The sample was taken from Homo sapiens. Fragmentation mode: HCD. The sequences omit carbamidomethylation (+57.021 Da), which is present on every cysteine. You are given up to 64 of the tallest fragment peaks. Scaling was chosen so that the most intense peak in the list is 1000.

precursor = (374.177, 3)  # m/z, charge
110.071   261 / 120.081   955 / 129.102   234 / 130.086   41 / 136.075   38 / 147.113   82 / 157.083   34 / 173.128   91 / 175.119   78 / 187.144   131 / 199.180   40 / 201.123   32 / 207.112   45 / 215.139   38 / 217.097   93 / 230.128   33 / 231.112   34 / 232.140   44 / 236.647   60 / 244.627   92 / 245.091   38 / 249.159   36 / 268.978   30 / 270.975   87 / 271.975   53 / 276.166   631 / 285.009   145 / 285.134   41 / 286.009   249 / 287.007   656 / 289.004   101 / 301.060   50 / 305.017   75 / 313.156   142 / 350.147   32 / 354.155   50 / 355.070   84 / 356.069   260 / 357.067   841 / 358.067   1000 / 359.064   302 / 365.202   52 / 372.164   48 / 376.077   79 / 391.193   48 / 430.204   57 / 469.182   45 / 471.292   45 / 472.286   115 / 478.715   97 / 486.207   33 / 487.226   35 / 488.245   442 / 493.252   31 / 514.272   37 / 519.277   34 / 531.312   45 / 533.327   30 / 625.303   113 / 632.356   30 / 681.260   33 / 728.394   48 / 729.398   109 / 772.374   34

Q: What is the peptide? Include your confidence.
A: FNSFHPDTR
ID confidence: confident, 99%

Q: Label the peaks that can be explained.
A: imm F (120.08); y2 (276.17); y4 (488.25); imm H (110.07); y5++ (313.16); y5 (625.30); y8-NH3++ (478.72); y4++ (244.63); y1 (175.12); y7++ (430.20); int. SFH-H2O (354.16); y3 (391.19); int. SFH (372.16); b2-NH3 (245.09); y8++ (487.23); y6 (772.37); int. NSFH (486.21); int. HPD (350.15)

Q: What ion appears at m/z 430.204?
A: m/z 430.204 corresponds to y7++, i.e. the last 7 residues (SFHPDTR), charge 2+.